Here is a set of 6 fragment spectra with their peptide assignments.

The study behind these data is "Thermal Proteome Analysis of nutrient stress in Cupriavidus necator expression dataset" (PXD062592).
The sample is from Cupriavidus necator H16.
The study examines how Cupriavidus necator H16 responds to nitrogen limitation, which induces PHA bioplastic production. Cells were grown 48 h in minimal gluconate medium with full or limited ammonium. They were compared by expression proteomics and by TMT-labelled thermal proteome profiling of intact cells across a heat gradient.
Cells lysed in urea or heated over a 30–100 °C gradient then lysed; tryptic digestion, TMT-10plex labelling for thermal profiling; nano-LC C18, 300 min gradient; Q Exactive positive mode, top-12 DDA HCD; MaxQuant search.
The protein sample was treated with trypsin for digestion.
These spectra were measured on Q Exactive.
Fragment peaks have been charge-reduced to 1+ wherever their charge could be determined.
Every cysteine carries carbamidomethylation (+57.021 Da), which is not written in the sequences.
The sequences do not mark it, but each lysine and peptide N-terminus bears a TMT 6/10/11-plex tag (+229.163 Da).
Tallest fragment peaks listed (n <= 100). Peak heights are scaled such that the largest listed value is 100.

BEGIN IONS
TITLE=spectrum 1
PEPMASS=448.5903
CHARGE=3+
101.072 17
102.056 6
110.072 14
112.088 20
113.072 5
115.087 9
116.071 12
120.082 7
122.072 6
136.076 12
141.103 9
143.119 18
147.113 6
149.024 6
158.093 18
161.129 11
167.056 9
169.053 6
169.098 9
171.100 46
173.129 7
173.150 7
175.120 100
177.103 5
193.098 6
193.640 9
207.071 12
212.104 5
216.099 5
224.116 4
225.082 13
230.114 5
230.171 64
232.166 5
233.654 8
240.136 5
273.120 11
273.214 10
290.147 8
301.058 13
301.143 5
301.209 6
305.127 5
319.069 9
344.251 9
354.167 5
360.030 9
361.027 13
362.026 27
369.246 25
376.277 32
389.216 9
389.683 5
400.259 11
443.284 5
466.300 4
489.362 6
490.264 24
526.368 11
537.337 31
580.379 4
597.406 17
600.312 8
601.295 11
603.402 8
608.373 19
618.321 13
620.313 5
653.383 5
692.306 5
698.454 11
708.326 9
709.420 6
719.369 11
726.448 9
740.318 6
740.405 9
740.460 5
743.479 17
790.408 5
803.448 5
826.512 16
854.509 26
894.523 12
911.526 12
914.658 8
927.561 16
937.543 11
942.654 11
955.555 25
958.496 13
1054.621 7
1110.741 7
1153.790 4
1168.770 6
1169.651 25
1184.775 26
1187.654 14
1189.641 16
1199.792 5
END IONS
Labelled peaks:
| m/z | ion |
|---|---|
| 175.120 | y(1) |
| 230.171 | whole tag |
| 537.337 | b(3)-NH3 |
| 854.509 | b(6) |
| 955.555 | b(7) |
| 1169.651 | b(9) |
| 490.264 | y(4) |
| 112.088 | immonium R-NH3 |
| 608.373 | b(4)-NH3 |
| 158.093 | y(1)-NH3 |
| 101.072 | immonium Q |
| 826.512 | a(6) |
| 927.561 | a(7) |
| 958.496 | y(9) |
| 618.321 | y(5) |
| 937.543 | b(7)-H2O |
| 601.295 | y(5)-NH3 |
| 719.369 | y(6) |
| 273.120 | y(2)-NH3 |
| 698.454 | a(5) |
| 526.368 | a(3) |
| 389.216 | y(3) |
| 726.448 | b(5) |
| 193.640 | b(1)²⁺ |
| 600.312 | y(5)-H2O |
| 233.654 | b(2)-NH3²⁺ |
| 290.147 | y(2) |
| 1054.621 | b(8) |
| 709.420 | b(5)-NH3 |
| 790.408 | y(7) |
| 240.136 | internal PAA |
| 466.300 | b(2)-NH3 |
Call: RPAATQTVDR, firm, 99%
Elemental formula: C53[13C]4H99N18[15N]O18
Monoisotopic mass: 1342.7520 Da
Precursor error: -2.2 ppm
Cleavages seen: 8 of 9
Protein's organism: Cupriavidus necator
Order taken from the database: P2-A3

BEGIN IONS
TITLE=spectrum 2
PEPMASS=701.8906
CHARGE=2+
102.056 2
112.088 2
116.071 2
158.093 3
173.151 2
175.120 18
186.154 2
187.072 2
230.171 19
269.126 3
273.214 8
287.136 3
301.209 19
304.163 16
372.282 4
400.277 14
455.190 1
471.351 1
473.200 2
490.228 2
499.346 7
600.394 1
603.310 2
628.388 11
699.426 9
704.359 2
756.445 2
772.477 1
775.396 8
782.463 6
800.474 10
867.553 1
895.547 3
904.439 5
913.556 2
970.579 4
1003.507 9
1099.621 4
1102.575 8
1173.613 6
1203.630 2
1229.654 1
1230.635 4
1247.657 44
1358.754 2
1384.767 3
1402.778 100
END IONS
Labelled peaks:
| m/z | ion |
|---|---|
| 1402.778 | parent |
| 230.171 | whole tag |
| 301.209 | b(1) |
| 175.120 | y(1) |
| 304.163 | y(2) |
| 400.277 | b(2) |
| 628.388 | b(4) |
| 800.474 | b(6) |
| 1003.507 | y(9) |
| 699.426 | b(5) |
| 775.396 | y(7) |
| 273.214 | a(1) |
| 1102.575 | y(10) |
| 499.346 | b(3) |
| 782.463 | b(6)-H2O |
| 904.439 | y(8) |
| 372.282 | a(2) |
| 970.579 | b(8) |
| 1099.621 | b(9) |
| 895.547 | b(7)-H2O |
| 158.093 | y(1)-NH3 |
| 287.136 | y(2)-NH3 |
| 473.200 | y(4)-NH3 |
| 112.088 | immonium R-NH3 |
| 490.228 | y(4) |
| 102.056 | immonium E |
| 913.556 | b(7) |
| 603.310 | y(5) |
| 187.072 | internal GE |
| 704.359 | y(6) |
| 600.394 | a(4) |
| 471.351 | a(3) |
| 772.477 | a(6) |
Call: AVVEATLGEER, firm, 99%
Elemental formula: C57[13C]4H104N15[15N]O21
Monoisotopic mass: 1401.7666 Da
Precursor error: -0.0 ppm
Cleavages seen: 10 of 10
Protein's organism: Cupriavidus necator
Order taken from the database: none

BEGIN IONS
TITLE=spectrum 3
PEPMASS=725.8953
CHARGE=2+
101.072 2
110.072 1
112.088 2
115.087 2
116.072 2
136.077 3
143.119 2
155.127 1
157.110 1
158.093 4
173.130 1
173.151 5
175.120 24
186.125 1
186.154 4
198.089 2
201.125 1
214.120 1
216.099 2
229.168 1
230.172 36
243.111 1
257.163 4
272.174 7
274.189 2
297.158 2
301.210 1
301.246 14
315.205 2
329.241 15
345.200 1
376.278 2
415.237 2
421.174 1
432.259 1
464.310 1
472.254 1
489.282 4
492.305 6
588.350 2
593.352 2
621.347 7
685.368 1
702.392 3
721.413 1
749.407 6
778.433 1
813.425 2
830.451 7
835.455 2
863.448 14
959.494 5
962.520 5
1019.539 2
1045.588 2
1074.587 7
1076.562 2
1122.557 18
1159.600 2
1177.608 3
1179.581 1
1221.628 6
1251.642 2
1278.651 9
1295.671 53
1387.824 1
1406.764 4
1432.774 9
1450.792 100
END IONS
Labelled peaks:
| m/z | ion |
|---|---|
| 1450.792 | parent |
| 230.172 | whole tag |
| 175.120 | y(1) |
| 1122.557 | y(10) |
| 329.241 | b(1) |
| 301.246 | a(1) |
| 863.448 | b(5) |
| 621.347 | b(3) |
| 830.451 | y(8) |
| 492.305 | b(2) |
| 749.407 | b(4) |
| 962.520 | b(6) |
| 959.494 | y(9) |
| 158.093 | y(1)-NH3 |
| 489.282 | y(5) |
| 257.163 | y(2)-NH3 |
| 136.077 | immonium Y |
| 702.392 | y(7) |
| 1177.608 | b(9) |
| 274.189 | y(2) |
| 1076.562 | b(8) |
| 112.088 | immonium R-NH3 |
| 593.352 | a(3) |
| 101.072 | immonium Q |
| 588.350 | y(6) |
| 1019.539 | b(7) |
| 835.455 | a(5) |
| 1159.600 | b(9)-H2O |
| 813.425 | y(8)-NH3 |
| 198.089 | internal GGT-H2O |
| 216.099 | internal GGT |
| 214.120 | internal VGG |
| 472.254 | y(5)-NH3 |
| 685.368 | y(7)-NH3 |
| 432.259 | y(4) |
| 464.310 | a(2) |
| 157.110 | y(1)-H2O |
| 721.413 | a(4) |
| 421.174 | internal YEQ |
Call: VYEQNVGGTVR, firm, 99%
Elemental formula: C60[13C]4H104N17[15N]O20
Monoisotopic mass: 1449.7779 Da
Precursor error: -1.3 ppm
Cleavages seen: 10 of 10
Protein's organism: Cupriavidus necator
Order taken from the database: none

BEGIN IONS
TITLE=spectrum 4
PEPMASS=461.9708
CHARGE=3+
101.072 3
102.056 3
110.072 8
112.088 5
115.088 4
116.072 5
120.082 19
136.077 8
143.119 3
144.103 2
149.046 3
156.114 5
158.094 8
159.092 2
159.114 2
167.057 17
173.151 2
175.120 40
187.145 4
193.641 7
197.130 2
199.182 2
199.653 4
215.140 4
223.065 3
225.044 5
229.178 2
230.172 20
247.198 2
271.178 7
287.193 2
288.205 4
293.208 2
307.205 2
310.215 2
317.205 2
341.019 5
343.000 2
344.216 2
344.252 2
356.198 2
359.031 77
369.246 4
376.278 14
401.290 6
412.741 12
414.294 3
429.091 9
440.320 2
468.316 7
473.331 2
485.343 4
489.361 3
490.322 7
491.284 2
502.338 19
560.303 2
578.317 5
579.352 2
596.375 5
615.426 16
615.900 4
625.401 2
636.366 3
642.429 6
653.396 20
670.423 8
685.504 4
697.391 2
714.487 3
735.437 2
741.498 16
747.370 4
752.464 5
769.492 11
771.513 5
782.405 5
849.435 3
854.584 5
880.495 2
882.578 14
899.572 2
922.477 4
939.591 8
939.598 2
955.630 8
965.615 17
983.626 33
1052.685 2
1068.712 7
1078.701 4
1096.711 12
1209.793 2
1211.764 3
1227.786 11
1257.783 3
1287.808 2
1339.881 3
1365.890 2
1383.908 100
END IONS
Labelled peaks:
| m/z | ion |
|---|---|
| 1383.908 | parent |
| 175.120 | y(1) |
| 983.626 | b(7) |
| 653.396 | b(4)-NH3 |
| 230.172 | whole tag |
| 502.338 | y(4) |
| 965.615 | b(7)-H2O |
| 741.498 | a(5) |
| 615.426 | y(5) |
| 882.578 | b(6) |
| 1096.711 | b(8) |
| 769.492 | b(5) |
| 158.094 | y(1)-NH3 |
| 955.630 | a(7) |
| 670.423 | b(4) |
| 468.316 | b(2)-NH3 |
| 1068.712 | a(8) |
| 271.178 | y(2)-NH3 |
| 193.641 | b(1)²⁺ |
| 401.290 | y(3) |
| 642.429 | a(4) |
| 771.513 | y(7) |
| 596.375 | b(3)-NH3 |
| 112.088 | immonium R-NH3 |
| 854.584 | a(6) |
| 752.464 | b(5)-NH3 |
| 288.205 | y(2) |
| 485.343 | b(2) |
| 1078.701 | b(8)-H2O |
| 714.487 | y(6) |
| 101.072 | immonium Q |
| 307.205 | b(3)²⁺ |
| 899.572 | y(8) |
| 1209.793 | b(9) |
Call: RVQGVLTLLR, firm, 99%
Elemental formula: C59[13C]4H115N18[15N]O15
Monoisotopic mass: 1382.8925 Da
Precursor error: -1.4 ppm
Cleavages seen: 9 of 9
Protein's organism: Cupriavidus necator
Order taken from the database: none

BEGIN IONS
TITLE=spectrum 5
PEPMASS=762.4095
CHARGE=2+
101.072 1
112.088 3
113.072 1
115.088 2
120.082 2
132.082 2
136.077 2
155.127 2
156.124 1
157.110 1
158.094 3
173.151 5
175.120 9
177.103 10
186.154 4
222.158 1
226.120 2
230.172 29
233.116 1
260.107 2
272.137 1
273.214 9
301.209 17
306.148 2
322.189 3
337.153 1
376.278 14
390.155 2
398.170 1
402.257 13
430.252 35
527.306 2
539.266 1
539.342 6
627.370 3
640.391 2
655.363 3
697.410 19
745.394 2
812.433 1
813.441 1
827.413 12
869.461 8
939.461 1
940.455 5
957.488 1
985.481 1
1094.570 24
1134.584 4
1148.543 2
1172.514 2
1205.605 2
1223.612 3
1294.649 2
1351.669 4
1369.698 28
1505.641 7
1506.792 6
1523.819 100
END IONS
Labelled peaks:
| m/z | ion |
|---|---|
| 1523.819 | parent |
| 430.252 | b(2) |
| 230.172 | whole tag |
| 1094.570 | y(8) |
| 697.410 | y(4) |
| 301.209 | b(1) |
| 376.278 | y(1) |
| 402.257 | a(2) |
| 827.413 | b(6) |
| 273.214 | a(1) |
| 869.461 | y(6) |
| 539.342 | y(2) |
| 655.363 | b(4) |
| 1223.612 | y(9) |
| 627.370 | a(4) |
| 1205.605 | y(9)-H2O |
| 136.077 | immonium Y |
| 226.120 | internal PQ |
| 1148.543 | b(9) |
| 640.391 | y(3) |
| 527.306 | b(3) |
| 985.481 | b(8) |
| 101.072 | immonium Q |
| 398.170 | internal PQGD |
| 957.488 | a(8) |
| 812.433 | y(5) |
Call: AEPQGDGTYK, firm, 99%
Elemental formula: C61[13C]8H108N14[15N]2O22
Monoisotopic mass: 1522.8033 Da
Precursor error: +0.7 ppm
Cleavages seen: 9 of 9
Order taken from the database: none

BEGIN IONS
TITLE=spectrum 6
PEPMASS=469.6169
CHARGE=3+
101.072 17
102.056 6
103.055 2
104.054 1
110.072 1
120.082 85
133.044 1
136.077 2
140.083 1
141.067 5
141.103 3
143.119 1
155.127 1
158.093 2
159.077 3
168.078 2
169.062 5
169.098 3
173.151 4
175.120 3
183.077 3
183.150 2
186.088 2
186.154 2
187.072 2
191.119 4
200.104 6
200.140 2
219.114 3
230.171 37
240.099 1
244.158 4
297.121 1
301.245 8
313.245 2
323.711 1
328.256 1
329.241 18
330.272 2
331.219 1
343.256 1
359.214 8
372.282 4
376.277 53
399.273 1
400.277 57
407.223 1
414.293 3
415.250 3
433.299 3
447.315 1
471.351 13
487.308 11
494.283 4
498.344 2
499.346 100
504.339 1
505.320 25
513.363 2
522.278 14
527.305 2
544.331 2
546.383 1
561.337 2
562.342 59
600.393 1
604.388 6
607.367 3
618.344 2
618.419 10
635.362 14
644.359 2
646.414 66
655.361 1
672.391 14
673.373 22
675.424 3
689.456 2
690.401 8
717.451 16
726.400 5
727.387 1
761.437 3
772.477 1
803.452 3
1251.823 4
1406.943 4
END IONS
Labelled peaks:
| m/z | ion |
|---|---|
| 499.346 | b(3) |
| 120.082 | immonium F |
| 646.414 | b(4) |
| 562.342 | y(3) |
| 400.277 | b(2) |
| 376.277 | y(1) |
| 230.171 | whole tag |
| 505.320 | y(2) |
| 673.373 | y(4)-NH3 |
| 329.241 | b(1) |
| 101.072 | immonium Q |
| 717.451 | b(5) |
| 672.391 | y(4)-H2O |
| 471.351 | a(3) |
| 487.308 | y(2)-H2O |
| 618.419 | a(4) |
| 690.401 | y(4) |
| 301.245 | a(1) |
| 200.104 | internal AQ |
| 102.056 | immonium E |
| 169.062 | internal GE-H2O |
| 244.158 | y(2)-H2O²⁺ |
| 372.282 | a(2) |
| 191.119 | internal FA-CO |
| 159.077 | internal GE-CO |
| 219.114 | internal FA |
| 761.437 | y(5) |
| 544.331 | y(3)-H2O |
| 689.456 | a(5) |
| 187.072 | internal GE |
| 186.088 | internal QG |
| 158.093 | internal QG-CO |
Call: VAVFAQGEK, firm, 99%
Elemental formula: C59[13C]8H109N13[15N]2O17
Monoisotopic mass: 1405.8335 Da
Precursor error: -3.3 ppm
Cleavages seen: 8 of 8
Protein's organism: Cupriavidus necator
Order taken from the database: none